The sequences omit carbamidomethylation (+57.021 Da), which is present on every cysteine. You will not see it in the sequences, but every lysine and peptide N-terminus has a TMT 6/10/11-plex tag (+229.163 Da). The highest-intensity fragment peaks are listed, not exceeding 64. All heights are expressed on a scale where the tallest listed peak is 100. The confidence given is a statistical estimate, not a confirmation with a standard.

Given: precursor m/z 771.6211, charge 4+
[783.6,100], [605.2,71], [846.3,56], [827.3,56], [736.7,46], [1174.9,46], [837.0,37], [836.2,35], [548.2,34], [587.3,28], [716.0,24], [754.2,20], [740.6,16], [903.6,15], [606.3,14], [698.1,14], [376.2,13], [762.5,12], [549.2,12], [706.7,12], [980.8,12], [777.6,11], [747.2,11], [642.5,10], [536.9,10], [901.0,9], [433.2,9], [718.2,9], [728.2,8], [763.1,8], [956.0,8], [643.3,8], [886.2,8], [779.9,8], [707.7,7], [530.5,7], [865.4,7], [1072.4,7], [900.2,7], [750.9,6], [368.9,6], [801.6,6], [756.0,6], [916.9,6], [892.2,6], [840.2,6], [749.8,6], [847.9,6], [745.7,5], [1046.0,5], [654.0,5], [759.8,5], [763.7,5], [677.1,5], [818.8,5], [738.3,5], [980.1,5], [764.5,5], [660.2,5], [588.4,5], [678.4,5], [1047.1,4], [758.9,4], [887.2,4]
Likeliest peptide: SVNLDQWTQEQIQCMQEMGN(+0.98)GK (98%)
Modified residues: deamidation on N20 | Bond coverage: 14 of 21 | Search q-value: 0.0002 | Measured neutral mass: 3082.455 Da
Marked peaks: 376.2 is y1, 433.2 is y2, 548.2 is y3, 605.2 is y4, 865.4 is y6, 706.7 is y10++, 763.1 is y11++, 827.3 is y12++, 956.0 is y14++, 643.3 is b4, 1072.4 is b7, 536.9 is b7++, 716.0 is b10++, 779.9 is b11++, 836.2 is b12++, 980.8 is b14++, 1046.0 is b15++, 1174.9 is b17++, 718.2 is y5-H2O, 587.3 is y4-H2O or b8++, 549.2 is y3 M+1, 606.3 is y4 M+1

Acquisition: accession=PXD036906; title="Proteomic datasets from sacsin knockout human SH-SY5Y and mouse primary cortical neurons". The analysed material came from Mus musculus. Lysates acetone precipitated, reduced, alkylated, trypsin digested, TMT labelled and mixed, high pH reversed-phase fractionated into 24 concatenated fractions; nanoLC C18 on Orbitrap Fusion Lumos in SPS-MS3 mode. Digestion: trypsin. The method of fragmentation was CID. Fragment masses are of low resolution, good to about 0.5 m/z.